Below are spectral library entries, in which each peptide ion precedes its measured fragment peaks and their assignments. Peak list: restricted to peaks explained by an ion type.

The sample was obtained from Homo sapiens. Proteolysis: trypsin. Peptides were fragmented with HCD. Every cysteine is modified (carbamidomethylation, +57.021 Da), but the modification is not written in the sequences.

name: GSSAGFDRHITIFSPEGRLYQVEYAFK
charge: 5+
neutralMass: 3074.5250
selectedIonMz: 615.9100
Mass	Intensity	ion
120.081	890	immonium F
129.102	543	y1-H2O
130.087	241	y1-NH3
136.076	1000	immonium Y
147.113	445	y1
201.124	352	internal-VE-CO
215.139	75	internal-IT
229.118	288	internal-VE
235.108	114	internal-FS
277.155	125	y2-NH3
292.130	94	internal-YQ
294.181	414	y2
365.218	115	y3
514.749	117	b10^2+
528.286	503	y4
533.943	292	y13^3+
556.271	437	b11-H2O^2+
565.274	265	b11^2+
612.809	440	b12-H2O^2+
621.816	347	b12^2+
657.327	427	y5
687.363	339	y11^2+
695.350	298	b13^2+
695.853	305	b13^2+ 13C
716.372	121	internal-PEGRLY
729.853	113	b14-H2O^2+
738.870	106	b14^2+
751.890	146	y12^2+
752.386	262	y12^2+ 13C
756.395	96	y6
800.416	284	y13^2+
867.429	96	y7-NH3
915.411	96	b9
END
How sure: very high